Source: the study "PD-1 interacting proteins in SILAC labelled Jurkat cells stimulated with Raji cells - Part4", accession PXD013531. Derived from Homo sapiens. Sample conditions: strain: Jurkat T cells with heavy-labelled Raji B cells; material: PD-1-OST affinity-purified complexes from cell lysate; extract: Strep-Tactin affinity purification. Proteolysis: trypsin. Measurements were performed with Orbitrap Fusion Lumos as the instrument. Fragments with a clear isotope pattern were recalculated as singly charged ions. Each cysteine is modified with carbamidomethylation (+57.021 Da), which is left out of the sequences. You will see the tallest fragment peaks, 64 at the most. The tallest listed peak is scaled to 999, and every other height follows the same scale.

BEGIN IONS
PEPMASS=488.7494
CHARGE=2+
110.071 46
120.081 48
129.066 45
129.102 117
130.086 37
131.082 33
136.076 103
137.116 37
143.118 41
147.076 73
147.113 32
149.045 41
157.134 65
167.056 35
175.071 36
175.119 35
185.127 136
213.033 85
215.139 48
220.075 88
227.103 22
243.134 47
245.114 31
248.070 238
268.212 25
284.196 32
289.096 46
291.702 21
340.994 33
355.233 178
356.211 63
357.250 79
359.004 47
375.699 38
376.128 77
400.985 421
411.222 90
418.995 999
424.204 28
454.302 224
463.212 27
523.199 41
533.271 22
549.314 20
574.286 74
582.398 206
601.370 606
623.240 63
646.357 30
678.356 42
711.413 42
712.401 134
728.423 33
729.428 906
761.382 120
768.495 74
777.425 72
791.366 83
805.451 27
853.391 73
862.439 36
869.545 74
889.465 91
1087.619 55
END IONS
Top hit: SCQFVAVR[+10.0083] [99%]
PTMs: a heavy SILAC label on R8
Chemical formula: C35[13C]6H67N9[15N]4O12S
Calculated monoisotopic mass: 975.4836 Da
Mass error: +0.7 ppm
Intensity explained: 41%
Backbone bonds with an ion: 7 of 7
Protein match: Bifunctional glutamate/proline--tRNA ligase (EPRS1, P07814)
Residues: 1376-1383
Matched peaks: y1 185.127 | y2 284.196 | y3 355.233 | y4 454.302 | y5 601.370 | y6 729.428 | y7 889.465 | b2 248.070 | b3 376.128 | b4 523.199 | y6-NH3 712.401 | a2 220.075 | int. CQ 289.096 | imm. F 120.081